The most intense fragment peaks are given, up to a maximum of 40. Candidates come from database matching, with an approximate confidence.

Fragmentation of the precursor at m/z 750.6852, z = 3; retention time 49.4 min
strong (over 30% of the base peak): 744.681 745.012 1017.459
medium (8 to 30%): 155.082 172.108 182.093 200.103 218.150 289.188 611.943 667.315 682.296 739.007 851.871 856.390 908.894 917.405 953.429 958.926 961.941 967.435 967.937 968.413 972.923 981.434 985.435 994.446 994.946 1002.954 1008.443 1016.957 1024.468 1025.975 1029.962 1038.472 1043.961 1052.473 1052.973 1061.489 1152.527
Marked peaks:
mz,ion
218.150,y2
289.188,y3
1024.468,y9
1152.527,y10
961.941,y16 2+
1025.975,y17 2+
1061.489,y18 2+
200.103,b2
856.390,b7
985.435,b8
917.405,b15 2+
981.434,b16 2+
1016.957,b17 2+
1052.473,b18 2+
953.429,y16-NH3 2+
1017.459,y17-NH3 2+
1052.973,y18-NH3 2+
182.093,b2-H2O
968.413,b8-NH3
851.871,b14-NH3 2+
908.894,b15-NH3 2+
972.923,b16-NH3 2+
1008.443,b17-NH3 2+
1043.961,b18-NH3 2+
172.108,a2
744.681,precursor-H2O 3+
745.012,precursor-NH3 3+
Proposed peptide: QAQQERDELQDEINNQAAK with a sodium ion in place of a proton (+21.982 Da); the site is not settled (confidence 0.90)

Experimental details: Biological source: Danio rerio. Cleaved with trypsin. Note that fragmentation was by HCD.